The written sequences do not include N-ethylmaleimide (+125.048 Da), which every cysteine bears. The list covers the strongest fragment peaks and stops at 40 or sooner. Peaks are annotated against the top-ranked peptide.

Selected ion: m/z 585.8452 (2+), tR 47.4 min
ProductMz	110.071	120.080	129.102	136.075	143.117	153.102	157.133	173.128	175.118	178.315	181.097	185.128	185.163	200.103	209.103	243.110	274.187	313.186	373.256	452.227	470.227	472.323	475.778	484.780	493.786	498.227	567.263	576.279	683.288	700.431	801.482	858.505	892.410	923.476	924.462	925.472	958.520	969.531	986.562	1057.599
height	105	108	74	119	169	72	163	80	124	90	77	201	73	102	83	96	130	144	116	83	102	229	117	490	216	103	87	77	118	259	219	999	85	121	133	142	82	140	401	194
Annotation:
- y(1) +R, 175.118
- y(2) +V, 274.187
- y(3) +V, 373.256
- y(4) +V, 472.323
- y(6) +DI, 700.431
- y(7) +T, 801.482
- y(8) +G, 858.505
- y(9) +Q, 986.562
- y(9)^2+, 493.786
- y(10) +A, 1057.599
- b(2) +IA, 185.128
- b(3) +Q, 313.186
- y(9)-17, 969.531
- y(9)-18^2+, 484.780
- a(2), 157.133
- internal-AQ, 200.103
Candidate sequences:
- IAQGTDIVVVR | very high, 99%
Molecular formula: C51H91N15O16 | Theoretical neutral mass: 1169.6768 Da | Mass error: -0.8 ppm | Intensity explained: 63% | Bonds covered: 9 of 10 | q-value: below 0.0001 | Neutral mass: 1169.676 Da | Specificity: one end was not made by the enzyme

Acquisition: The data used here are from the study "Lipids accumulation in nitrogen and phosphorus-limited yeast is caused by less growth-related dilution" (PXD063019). Organisms in this study: Yarrowia lipolytica and Rhodotorula toruloides. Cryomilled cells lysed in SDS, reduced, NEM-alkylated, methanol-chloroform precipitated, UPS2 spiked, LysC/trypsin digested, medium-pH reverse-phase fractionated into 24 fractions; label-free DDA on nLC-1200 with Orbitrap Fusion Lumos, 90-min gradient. Experimental condition: strain: IFO0880; material: cells; method: label-free data-dependent acquisition, Orbitrap Fusion Lumos. For digestion, trypsin was used. Precursors were fragmented using HCD.